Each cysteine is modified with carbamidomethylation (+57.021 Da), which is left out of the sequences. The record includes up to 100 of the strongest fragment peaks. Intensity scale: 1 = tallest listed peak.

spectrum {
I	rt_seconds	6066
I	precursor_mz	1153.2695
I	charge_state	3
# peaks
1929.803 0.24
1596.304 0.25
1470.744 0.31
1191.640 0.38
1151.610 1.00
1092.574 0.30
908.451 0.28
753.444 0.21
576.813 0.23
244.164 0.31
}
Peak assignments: y2 (244.164); y7 (753.444); y11 (1151.610); y14 (1470.744); b11 (1092.574); b12 (1191.640)
Rank 1: HAGAQLTNVSLVQTVQSPGVAM(+15.99)TPGPM(+15.99)PAVLEPK (confidence 0.60)
Precursor neutral mass: 3456.787 Da

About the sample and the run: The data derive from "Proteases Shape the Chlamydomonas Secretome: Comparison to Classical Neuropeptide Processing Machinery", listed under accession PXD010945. The biological material was derived from Chlamydomonas reinhardtii. Experimental condition: material: soluble secretome of mating gametes; extract: SDS-PAGE gel slice, tryptic digest. Proteolysis: trypsin. Spectra were acquired on Orbitrap Fusion.